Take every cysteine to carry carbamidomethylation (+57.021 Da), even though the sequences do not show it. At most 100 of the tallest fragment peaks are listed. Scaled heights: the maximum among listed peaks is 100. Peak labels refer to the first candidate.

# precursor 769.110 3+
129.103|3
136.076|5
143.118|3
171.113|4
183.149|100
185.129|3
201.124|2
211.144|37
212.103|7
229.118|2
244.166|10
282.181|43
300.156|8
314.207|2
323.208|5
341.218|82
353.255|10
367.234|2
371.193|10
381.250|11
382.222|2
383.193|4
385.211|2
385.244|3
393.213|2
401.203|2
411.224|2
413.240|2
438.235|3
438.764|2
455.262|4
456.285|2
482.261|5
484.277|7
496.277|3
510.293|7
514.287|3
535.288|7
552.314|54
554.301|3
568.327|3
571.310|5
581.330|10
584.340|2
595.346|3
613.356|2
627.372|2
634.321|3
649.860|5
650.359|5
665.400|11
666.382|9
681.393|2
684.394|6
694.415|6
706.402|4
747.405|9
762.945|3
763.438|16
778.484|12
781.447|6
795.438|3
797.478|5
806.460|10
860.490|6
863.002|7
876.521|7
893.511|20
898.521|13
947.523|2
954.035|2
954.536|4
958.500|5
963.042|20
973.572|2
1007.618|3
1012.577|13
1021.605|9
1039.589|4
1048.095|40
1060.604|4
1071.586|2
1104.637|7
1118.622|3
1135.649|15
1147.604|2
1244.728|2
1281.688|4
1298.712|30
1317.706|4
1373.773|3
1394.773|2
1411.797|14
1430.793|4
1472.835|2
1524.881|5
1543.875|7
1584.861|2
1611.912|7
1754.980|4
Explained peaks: 183.15 a2+, 341.22 y3+, 552.31 y5+, 282.18 b3+, 1048.10 y19++, 211.14 b2+, 1298.71 y11+, 893.51 y8+, 963.04 y17++, 763.44 prec-NH3+++, 1135.65 y10+, 1411.80 y12+, 1012.58 y18++, 898.52 y16++, 778.48 y7+, 381.25 b4+, 665.40 y6+, 244.17 y2+, 353.26 a4+, 806.46 y14++, 371.19 int AVEA, 581.33 b6+, 1021.61 y9+, 300.16 int AVE, 1611.91 y14+, 863.00 y15++, 535.29 y5-NH3+, 212.10 int PN, 876.52 b9-H2O+, 510.29 b5+, 1104.64 y20++, 781.45 b8+, 694.42 b7+, 136.08 imm Y, 650.36 y11++ 13C, 1524.88 y13+, 649.86 y11++, 323.21 y3-H2O+, 1281.69 y11-NH3+, 706.40 y12++, 1039.59 y19-NH3++, 954.54 y17-NH3++, 171.11 y3++, 455.26 y4+, 129.10 y1-H2O+, 438.24 y4-NH3+, 1007.62 b10+, 762.95 y13++, 568.33 y10++, 385.24 int ALSL, 185.13 int IA, 1118.62 y10-NH3+, 413.24 int IAVE, 954.04 y17-H2O++, 1394.77 y12-NH3+, 229.12 int VE, 401.20 int EALS, 201.12 int LS, 314.21 int LSL
Candidates:
1. PIAVEALSLIYNKDLLPNPPK - secure
Modified residues: none
Elemental formula: C108H177N25O30
Monoisotopic mass: 2304.3093 Da
Share of listed intensity explained: 83%
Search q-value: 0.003
Source protein: Maltose/maltodextrin-binding periplasmic protein (malE, P0AEX9)
Neutral mass: 2304.308 Da
Peptide ends: one end was not made by the enzyme
Residues whose order the peaks leave open: P20-K21

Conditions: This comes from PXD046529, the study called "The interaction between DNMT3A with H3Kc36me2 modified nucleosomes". Taxonomy: Homo sapiens. Proteins were proteolysed with trypsin. For these measurements the instrument was Orbitrap Fusion Lumos.